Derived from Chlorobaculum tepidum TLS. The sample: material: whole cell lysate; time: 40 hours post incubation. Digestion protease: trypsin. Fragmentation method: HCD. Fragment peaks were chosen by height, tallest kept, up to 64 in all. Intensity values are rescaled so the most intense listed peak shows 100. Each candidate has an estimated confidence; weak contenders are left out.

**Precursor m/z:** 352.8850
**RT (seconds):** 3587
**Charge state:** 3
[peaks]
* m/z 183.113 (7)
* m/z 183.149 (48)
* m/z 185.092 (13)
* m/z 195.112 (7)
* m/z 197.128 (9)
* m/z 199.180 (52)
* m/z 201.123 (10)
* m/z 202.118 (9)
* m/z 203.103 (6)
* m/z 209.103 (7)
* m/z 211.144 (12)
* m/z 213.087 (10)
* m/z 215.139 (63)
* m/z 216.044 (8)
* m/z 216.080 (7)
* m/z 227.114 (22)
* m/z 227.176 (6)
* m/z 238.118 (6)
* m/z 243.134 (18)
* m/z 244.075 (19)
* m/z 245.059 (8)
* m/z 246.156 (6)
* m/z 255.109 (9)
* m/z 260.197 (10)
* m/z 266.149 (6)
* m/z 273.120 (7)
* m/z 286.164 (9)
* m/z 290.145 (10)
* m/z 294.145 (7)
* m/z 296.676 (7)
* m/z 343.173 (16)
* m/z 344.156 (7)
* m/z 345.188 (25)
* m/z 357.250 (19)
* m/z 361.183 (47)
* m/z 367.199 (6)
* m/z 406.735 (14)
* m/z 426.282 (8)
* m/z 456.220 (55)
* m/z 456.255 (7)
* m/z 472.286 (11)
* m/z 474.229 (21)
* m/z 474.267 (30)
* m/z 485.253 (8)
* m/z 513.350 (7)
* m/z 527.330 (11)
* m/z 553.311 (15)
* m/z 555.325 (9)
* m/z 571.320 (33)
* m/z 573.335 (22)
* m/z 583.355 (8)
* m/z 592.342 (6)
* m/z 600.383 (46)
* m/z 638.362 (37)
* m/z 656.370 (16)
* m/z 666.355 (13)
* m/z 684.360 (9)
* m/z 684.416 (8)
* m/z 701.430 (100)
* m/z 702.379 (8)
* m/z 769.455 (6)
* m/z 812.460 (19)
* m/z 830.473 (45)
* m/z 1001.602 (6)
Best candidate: LLETSRPIK (confidence 99%)
Modified residues: none
Order not fixed by the main ion series: I8-K9
Annotation: 701.430 = y6; 199.180 = a2; 600.383 = y5; 830.473 = y7; 345.188 = internal-TSR; 474.229 = internal-ETSR; 812.460 = y7-H2O; 357.250 = y3; 406.735 = y7-H2O++; 472.286 = y8++; 260.197 = y2; 583.355 = y5-NH3; 513.350 = y4; 227.176 = b2